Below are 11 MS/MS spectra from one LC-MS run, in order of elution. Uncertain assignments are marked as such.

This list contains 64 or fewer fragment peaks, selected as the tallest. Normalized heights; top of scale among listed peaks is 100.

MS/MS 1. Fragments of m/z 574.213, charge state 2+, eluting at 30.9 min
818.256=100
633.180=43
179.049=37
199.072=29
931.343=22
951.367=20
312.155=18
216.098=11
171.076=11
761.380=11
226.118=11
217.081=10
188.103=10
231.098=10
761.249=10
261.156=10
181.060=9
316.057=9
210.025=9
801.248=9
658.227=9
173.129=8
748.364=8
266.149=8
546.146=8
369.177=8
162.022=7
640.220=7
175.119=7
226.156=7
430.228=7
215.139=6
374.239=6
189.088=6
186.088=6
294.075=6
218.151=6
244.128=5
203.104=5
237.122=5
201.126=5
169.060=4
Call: ESLGQSTEDC(+57.02) with a sodium ion in place of a proton (+21.982 Da); the site is not settled
Probability: 0.90
Ions assigned:
m/z 179.049: y1
m/z 316.057: y2
m/z 546.146: y4
m/z 633.180: y5
m/z 761.249: y6
m/z 818.256: y7
m/z 931.343: y8
m/z 217.081: b2
m/z 199.072: b2-H2O
m/z 312.155: b3-H2O
m/z 369.177: b4-H2O
m/z 951.367: b9-H2O
m/z 189.088: a2
m/z 186.088: GQ internal
m/z 188.103: QS-CO internal
m/z 203.104: TE-CO internal
m/z 216.098: QS internal
m/z 231.098: TE internal

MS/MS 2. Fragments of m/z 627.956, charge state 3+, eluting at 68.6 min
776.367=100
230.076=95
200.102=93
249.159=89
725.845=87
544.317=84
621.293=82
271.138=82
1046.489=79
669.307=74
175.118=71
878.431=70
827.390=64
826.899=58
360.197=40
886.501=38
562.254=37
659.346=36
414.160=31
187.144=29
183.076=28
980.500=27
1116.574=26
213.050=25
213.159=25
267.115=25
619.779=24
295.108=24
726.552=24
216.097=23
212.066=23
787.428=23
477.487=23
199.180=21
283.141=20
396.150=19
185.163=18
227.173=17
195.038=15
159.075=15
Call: DNTTLVDGAGEQDAIQGR + a sodium ion in place of a proton (+21.982 Da) (site open)
Probability: 0.90
Ions assigned:
m/z 175.118: y1
m/z 360.197: y3
m/z 544.317: y5
m/z 659.346: y6
m/z 562.254: y11²⁺
m/z 619.779: y12²⁺
m/z 669.307: y13²⁺
m/z 725.845: y14²⁺
m/z 776.367: y15²⁺
m/z 826.899: y16²⁺
m/z 230.076: b2
m/z 212.066: b2-H2O
m/z 213.050: b2-NH3
m/z 414.160: b4-H2O
m/z 185.163: LV-CO internal
m/z 213.159: LV internal
m/z 216.097: NT internal

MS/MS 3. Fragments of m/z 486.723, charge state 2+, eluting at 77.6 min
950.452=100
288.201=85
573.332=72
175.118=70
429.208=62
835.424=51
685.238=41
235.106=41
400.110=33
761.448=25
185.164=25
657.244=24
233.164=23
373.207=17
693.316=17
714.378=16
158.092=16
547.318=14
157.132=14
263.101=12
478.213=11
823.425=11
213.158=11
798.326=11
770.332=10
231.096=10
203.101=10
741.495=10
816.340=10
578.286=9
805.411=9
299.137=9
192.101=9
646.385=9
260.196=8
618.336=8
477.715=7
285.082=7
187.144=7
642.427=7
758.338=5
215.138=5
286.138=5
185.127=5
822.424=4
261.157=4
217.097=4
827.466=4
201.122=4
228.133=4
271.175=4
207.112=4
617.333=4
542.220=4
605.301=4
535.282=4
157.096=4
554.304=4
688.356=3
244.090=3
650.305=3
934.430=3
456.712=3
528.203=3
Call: DFDGVELR, carrying a sodium ion in place of a proton (+21.982 Da) at an undetermined site
Probability: 0.90
Ions assigned:
m/z 175.118: y1
m/z 288.201: y2
m/z 573.332: y5
m/z 688.356: y6
m/z 835.424: y7
m/z 285.082: b2
m/z 400.110: b3
m/z 685.238: b6
m/z 798.326: b7
m/z 158.092: y1-NH3
m/z 271.175: y2-NH3
m/z 657.244: a6
m/z 770.332: a7
m/z 477.715: precursor-H2O²⁺
m/z 478.213: precursor-NH3²⁺
m/z 286.138: GVE internal

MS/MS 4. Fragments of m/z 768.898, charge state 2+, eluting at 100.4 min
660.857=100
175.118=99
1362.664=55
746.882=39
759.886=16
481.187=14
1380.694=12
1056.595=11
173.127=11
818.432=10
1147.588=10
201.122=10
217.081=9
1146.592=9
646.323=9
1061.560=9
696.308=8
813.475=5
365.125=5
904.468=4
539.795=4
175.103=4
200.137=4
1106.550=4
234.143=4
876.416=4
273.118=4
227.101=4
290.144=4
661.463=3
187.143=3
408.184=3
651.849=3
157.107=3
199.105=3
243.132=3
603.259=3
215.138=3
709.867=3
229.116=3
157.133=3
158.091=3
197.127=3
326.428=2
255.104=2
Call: no confident match

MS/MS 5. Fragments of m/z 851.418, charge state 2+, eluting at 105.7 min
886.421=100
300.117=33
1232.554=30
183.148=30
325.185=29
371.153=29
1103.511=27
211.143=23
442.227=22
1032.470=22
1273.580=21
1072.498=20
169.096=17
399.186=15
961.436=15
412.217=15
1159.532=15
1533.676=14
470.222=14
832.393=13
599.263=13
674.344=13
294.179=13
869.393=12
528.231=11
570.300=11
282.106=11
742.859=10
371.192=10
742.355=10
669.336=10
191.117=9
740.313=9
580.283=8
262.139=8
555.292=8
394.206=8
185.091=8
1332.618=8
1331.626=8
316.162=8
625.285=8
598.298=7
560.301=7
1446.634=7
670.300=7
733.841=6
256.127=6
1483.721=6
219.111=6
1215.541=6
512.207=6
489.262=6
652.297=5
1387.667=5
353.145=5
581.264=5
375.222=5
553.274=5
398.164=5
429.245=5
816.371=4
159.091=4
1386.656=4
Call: no reliable match

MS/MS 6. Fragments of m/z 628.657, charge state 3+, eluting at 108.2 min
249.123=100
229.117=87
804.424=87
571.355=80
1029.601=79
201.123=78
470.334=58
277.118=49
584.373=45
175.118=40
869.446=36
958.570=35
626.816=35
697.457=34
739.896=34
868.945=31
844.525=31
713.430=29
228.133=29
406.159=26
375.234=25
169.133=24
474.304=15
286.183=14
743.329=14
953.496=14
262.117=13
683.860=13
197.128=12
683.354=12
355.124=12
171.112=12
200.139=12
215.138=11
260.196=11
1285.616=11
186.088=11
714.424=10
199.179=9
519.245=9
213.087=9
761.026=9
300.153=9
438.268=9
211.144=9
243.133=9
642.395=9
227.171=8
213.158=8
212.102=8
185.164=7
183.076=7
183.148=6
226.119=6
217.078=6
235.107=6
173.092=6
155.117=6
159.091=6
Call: FEELLPQYEAAPVVTR with a sodium ion in place of a proton (+21.982 Da) (unlocalised)
Probability: 0.90
Ions assigned:
m/z 175.118: y1
m/z 375.234: y3
m/z 474.304: y4
m/z 571.355: y5
m/z 286.183: y5²⁺
m/z 642.395: y6
m/z 713.430: y7
m/z 626.816: y11²⁺
m/z 683.354: y12²⁺
m/z 739.896: y13²⁺
m/z 804.424: y14²⁺
m/z 868.945: y15²⁺
m/z 277.118: b2
m/z 406.159: b3
m/z 519.245: b4
m/z 249.123: a2
m/z 169.133: PV-CO internal
m/z 183.148: LP-CO internal
m/z 197.128: PV internal
m/z 201.123: VT internal
m/z 211.144: LP internal
m/z 215.138: EL-CO internal
m/z 226.119: PQ internal
m/z 243.133: EL internal
m/z 683.860: y12²⁺ 13C
m/z 869.446: y15²⁺ 13C

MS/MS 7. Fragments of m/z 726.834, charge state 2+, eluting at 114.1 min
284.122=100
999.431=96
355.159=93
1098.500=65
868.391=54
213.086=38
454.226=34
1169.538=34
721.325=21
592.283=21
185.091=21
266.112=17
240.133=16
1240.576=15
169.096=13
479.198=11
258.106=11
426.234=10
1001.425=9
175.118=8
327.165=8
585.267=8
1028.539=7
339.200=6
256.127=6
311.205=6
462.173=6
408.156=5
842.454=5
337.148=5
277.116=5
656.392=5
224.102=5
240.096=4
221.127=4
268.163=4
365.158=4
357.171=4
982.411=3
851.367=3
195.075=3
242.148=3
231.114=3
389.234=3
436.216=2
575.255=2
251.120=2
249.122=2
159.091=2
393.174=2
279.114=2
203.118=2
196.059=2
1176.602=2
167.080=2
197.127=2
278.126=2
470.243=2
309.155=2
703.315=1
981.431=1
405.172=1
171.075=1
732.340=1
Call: DPAAVMFEINSCR
Probability: 0.99
Ions assigned:
m/z 175.118: y1
m/z 278.126: y2
m/z 365.158: y3
m/z 479.198: y4
m/z 592.283: y5
m/z 721.325: y6
m/z 868.391: y7
m/z 999.431: y8
m/z 1098.500: y9
m/z 1169.538: y10
m/z 1240.576: y11
m/z 213.086: b2
m/z 284.122: b3
m/z 355.159: b4
m/z 454.226: b5
m/z 585.267: b6
m/z 732.340: b7
m/z 462.173: y4-NH3
m/z 575.255: y5-NH3
m/z 703.315: y6-H2O
m/z 851.367: y7-NH3
m/z 982.411: y8-NH3
m/z 195.075: b2-H2O
m/z 266.112: b3-H2O
m/z 337.148: b4-H2O
m/z 436.216: b5-H2O
m/z 185.091: a2
m/z 256.127: a3
m/z 327.165: a4
m/z 426.234: a5
m/z 169.096: PA internal
m/z 203.118: VM-CO internal
m/z 231.114: VM internal
m/z 240.133: PAA internal
m/z 242.148: AAV internal
m/z 249.122: FE-CO internal
m/z 251.120: MF-CO internal
m/z 277.116: FE internal
m/z 279.114: MF internal
m/z 339.200: PAAV internal
m/z 408.156: MFE internal
m/z 470.243: PAAVM internal

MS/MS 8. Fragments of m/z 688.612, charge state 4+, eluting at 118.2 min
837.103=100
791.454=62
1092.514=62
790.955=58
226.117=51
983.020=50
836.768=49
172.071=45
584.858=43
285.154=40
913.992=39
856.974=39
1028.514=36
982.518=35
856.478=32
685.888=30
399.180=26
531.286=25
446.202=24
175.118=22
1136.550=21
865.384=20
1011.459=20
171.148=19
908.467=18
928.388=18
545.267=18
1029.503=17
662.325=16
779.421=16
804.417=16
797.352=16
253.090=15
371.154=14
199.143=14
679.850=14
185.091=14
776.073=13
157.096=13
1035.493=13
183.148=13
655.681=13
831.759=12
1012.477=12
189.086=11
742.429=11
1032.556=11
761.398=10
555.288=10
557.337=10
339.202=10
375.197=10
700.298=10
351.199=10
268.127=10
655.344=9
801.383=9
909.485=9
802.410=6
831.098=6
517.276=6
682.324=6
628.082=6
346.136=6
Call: GSVPSFNVHDMPISDGATLIRPATLR
Probability: 0.90
Ions assigned:
m/z 175.118: y1
m/z 557.337: y5
m/z 584.858: y11²⁺
m/z 685.888: y13²⁺
m/z 742.429: y14²⁺
m/z 790.955: y15²⁺
m/z 856.478: y16²⁺
m/z 913.992: y17²⁺
m/z 982.518: y18²⁺
m/z 655.344: y18³⁺
m/z 804.417: y22³⁺
m/z 836.768: y23³⁺
m/z 226.117: b3-H2O
m/z 682.324: b13-H2O²⁺
m/z 446.202: PSFN internal
m/z 545.267: PSFNV internal
m/z 655.681: y18³⁺ 13C
m/z 791.454: y15²⁺ 13C
m/z 837.103: y23³⁺ 13C
m/z 856.974: y16²⁺ 13C
m/z 983.020: y18²⁺ 13C

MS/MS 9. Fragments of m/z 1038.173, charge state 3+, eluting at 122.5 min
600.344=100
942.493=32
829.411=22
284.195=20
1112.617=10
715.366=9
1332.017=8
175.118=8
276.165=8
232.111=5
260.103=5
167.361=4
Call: GLIVNAQSPQAVLDSDC(+57.02)DDGILNDPNITR as its M+2 isotope
Probability: 0.80
Competing matches: GLIVN(+0.98)AQSPQAVLDSDC(+57.02)DDGILNDPNITR as its M+1 isotope (0.05)
A deamidated peptide is hard to tell from a heavier isotope of the unmodified one.
Ions assigned for the first candidate:
m/z 175.118: y1
m/z 276.165: y2
m/z 600.344: y5
m/z 715.366: y6
m/z 829.411: y7
m/z 942.493: y8
m/z 284.195: b3

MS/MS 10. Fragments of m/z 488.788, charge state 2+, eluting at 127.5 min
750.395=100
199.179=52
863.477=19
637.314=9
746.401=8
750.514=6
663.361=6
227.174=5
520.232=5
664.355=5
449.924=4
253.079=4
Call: IISLAPEVL plus a sodium ion in place of a proton (+21.982 Da), site not determined
Probability: 0.90
Ions assigned:
m/z 663.361: y6
m/z 750.395: y7
m/z 863.477: y8
m/z 227.174: b2
m/z 746.401: b7
m/z 199.179: a2

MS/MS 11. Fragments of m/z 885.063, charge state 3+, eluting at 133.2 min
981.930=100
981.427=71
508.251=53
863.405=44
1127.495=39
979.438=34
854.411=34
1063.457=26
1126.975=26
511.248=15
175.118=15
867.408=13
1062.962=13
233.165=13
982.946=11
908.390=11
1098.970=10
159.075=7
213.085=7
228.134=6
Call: LGTEGAYPPYNFLNDAGEVDGFER with a sodium ion in place of a proton (+21.982 Da); the site is not settled
Probability: 0.40
Ions assigned:
m/z 175.118: y1
m/z 508.251: y4
m/z 908.390: y8
m/z 979.438: y9
m/z 981.427: y17²⁺
m/z 1062.962: y18²⁺
m/z 1126.975: y20²⁺
m/z 511.248: b6-H2O
m/z 159.075: GT internal
m/z 228.134: LN internal
m/z 981.930: y17²⁺ 13C
m/z 1063.457: y18²⁺ 13C

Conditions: Digestion enzyme: trypsin. Spectra from Q Exactive.